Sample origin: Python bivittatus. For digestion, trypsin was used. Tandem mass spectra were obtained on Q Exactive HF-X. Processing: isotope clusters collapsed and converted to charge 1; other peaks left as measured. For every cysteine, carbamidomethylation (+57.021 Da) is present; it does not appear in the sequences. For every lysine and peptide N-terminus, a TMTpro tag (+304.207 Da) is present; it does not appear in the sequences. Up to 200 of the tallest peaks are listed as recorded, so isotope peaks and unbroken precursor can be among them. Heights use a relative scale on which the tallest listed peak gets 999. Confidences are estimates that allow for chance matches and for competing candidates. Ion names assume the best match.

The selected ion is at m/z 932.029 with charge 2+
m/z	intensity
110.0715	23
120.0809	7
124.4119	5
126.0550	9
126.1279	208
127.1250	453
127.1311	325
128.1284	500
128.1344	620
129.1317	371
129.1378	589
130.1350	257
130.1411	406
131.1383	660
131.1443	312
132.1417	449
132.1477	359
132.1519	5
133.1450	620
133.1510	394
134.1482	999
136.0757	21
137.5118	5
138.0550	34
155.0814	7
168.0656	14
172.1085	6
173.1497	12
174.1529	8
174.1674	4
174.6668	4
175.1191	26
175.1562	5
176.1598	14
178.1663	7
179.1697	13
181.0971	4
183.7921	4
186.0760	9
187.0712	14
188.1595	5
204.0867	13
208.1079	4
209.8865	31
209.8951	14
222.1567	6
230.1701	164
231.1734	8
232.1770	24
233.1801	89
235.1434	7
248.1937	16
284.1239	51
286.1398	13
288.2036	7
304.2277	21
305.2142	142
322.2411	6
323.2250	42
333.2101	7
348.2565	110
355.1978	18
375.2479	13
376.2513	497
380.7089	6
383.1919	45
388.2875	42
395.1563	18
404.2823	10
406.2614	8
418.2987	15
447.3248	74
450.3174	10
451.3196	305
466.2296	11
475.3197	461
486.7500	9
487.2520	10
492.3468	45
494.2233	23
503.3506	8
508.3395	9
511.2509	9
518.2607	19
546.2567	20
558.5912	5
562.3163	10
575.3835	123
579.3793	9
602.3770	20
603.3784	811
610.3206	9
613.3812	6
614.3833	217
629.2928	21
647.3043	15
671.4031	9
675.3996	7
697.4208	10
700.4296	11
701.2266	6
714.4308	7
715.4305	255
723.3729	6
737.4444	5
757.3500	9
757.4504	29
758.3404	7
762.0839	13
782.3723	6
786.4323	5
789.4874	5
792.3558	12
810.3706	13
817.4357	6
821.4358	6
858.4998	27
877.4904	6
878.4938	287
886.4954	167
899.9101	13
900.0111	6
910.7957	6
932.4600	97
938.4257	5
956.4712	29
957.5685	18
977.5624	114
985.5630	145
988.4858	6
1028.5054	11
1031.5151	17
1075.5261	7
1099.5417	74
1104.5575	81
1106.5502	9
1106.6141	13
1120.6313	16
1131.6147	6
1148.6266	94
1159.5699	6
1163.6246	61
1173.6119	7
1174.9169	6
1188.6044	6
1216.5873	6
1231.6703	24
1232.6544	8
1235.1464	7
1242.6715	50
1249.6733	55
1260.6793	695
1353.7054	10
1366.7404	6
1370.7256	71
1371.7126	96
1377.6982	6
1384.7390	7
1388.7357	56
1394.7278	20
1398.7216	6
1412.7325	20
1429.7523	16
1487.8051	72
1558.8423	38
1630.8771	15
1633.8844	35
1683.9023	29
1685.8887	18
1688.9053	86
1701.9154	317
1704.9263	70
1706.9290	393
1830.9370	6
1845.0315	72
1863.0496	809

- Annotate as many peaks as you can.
  451.3196	y1 +K
614.3833	y2 +Y
715.4305	y3 +T
878.4938	y4 +Y
977.5624	y5 +V
1106.6141	y6 +E
1163.6246	y7 +G
1260.6793	y8 +P
1388.7357	y9 +Q
1487.8051	y10 +V
376.2513	b1 +A
475.3197	b2 +V
603.3784	b3 +Q
700.4296	b4 +P
757.4504	b5 +G
886.4954	b6 +E
985.5630	b7 +V
1148.6266	b8 +Y
1249.6733	b9 +T
1412.7325	b10 +Y
697.4208	y3-18
1242.6715	y8-18
1370.7256	y9-18
1371.7126	y9-17
1231.6703	b9-18
1232.6544	b9-17
1394.7278	b10-18
348.2565	a1
447.3248	a2
575.3835	a3
858.4998	a6
957.5685	a7
1120.6313	a8
1384.7390	a10
1863.0496	precursor
155.0814	int(PG)
187.0712	int(GE)
284.1239	int(PGE)
286.1398	int(GEV)
383.1919	int(PGEV)
546.2567	int(PGEVY)
647.3043	int(PGEVYT)
136.0757	imm(Y)
305.2142	intact tag
126.1279	reporter ion
127.1250	reporter ion
127.1311	reporter ion
128.1284	reporter ion
128.1344	reporter ion
129.1317	reporter ion
129.1378	reporter ion
130.1350	reporter ion
130.1411	reporter ion
131.1383	reporter ion
131.1443	reporter ion
132.1417	reporter ion
132.1477	reporter ion
132.1519	reporter ion
133.1450	reporter ion
133.1510	reporter ion
134.1482	reporter ion

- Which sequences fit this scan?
  AVQPGEVYTYK
Est. probability: 0.99

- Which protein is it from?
  Coagulation factor V (F5, A0A9F5IFC7), residues 477 to 487.